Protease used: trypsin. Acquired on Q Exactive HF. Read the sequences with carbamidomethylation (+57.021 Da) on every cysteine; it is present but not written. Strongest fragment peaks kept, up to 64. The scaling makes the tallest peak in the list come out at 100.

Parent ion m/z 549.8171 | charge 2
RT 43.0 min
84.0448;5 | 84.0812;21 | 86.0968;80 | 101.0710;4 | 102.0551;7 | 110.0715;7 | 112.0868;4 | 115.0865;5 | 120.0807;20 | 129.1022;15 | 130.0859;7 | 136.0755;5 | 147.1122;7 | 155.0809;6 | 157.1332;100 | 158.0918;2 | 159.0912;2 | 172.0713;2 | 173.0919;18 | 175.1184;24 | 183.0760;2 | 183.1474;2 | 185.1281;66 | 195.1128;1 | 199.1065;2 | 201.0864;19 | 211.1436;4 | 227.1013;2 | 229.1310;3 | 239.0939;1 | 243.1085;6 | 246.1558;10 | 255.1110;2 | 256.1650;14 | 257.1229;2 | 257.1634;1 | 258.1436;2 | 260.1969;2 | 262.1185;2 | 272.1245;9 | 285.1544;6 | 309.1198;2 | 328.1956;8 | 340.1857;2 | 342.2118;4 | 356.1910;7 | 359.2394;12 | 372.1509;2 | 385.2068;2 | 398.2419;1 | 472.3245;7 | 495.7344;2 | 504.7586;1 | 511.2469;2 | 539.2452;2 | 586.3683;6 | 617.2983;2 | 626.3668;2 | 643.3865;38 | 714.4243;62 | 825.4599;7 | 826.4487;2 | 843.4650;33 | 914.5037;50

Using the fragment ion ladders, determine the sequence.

A precursor at m/z 549.8171 with charge 2+ means a neutral mass of 1097.620 Da.

y series, C-terminal residue first, counted from water plus a proton (19.018):
y1 175.1184: +156.1006 = R
y2 246.1558: +71.0374 = A
y3 359.2394: +113.0836 = L/I
y4 472.3245: +113.0851 = L/I
y5 586.3683: +114.0438 = N
y6 643.3865: +57.0182 = G
y7 714.4243: +71.0378 = A
y8 843.4650: +129.0407 = E
y9 914.5037: +71.0387 = A
MH+ exceeds the last y ion by 184.12, corresponding to a gap, perhaps A + L/I

b ladder (N-terminus first), start = proton (1.007):
b2 185.1281: +184.1208 = a gap, perhaps A + L/I
b3 256.1650: +71.0369 = A
b4 385.2068: +129.0418 = E

So far the sequence reads [gap 184.1208]AEAGNLLAR, with masses in place of the unread parts. L stands for leucine or isoleucine, which have the same mass.

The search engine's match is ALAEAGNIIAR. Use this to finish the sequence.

- AL: calculated 184.121, observed 184.1208
Whole peptide: calculated 1097.619 Da, measured 1097.620.

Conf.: 0.99
Fragment ions: immonium E-H2O (84.0448), immonium L/I (86.0968), immonium E (102.0551), immonium R-NH3 (112.0868), a2 (157.1332), y1-NH3 (158.0918), int GN (172.0713), int AE-CO (173.0919), y1 (175.1184), int AE-H2O (183.0760), b2 (185.1281), int AE (201.0864), y2-NH3 (229.1310), int AGN (243.1085), y2 (246.1558), b3 (256.1650), int AEA (272.1245), int GNI (285.1544), y3-NH3 (342.2118), int AGNI (356.1910), y3 (359.2394), int EAGN (372.1509), b4 (385.2068), int GNII (398.2419), y4 (472.3245), y5 (586.3683), y6-NH3 (626.3668), y6 (643.3865), y7 (714.4243), y8-H2O (825.4599), y8 (843.4650), y9 (914.5037)